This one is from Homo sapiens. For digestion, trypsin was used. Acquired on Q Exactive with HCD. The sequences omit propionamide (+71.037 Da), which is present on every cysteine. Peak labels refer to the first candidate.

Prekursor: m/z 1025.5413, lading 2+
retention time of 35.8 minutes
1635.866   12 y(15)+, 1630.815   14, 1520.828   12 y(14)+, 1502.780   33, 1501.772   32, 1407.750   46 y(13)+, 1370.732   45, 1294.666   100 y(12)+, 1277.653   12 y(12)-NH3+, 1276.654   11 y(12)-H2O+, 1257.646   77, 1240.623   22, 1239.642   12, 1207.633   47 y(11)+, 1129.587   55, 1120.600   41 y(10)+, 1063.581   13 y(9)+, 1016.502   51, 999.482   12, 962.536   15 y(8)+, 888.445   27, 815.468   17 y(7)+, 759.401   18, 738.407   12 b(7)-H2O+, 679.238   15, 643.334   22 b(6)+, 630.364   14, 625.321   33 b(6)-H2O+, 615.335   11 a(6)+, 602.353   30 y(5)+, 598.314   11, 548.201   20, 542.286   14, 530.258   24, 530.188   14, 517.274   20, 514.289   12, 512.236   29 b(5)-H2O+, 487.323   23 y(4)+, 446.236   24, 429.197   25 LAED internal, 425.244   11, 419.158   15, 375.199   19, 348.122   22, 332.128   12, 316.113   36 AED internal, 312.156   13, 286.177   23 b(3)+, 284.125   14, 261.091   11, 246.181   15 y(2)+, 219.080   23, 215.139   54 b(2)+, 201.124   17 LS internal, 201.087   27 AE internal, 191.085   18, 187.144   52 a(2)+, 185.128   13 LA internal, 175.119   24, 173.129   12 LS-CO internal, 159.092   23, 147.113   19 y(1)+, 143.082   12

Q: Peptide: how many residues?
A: Peptide length = 19 residues.

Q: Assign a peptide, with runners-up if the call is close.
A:
1) TLAEDLLSSGTFNVDQIVK: 99%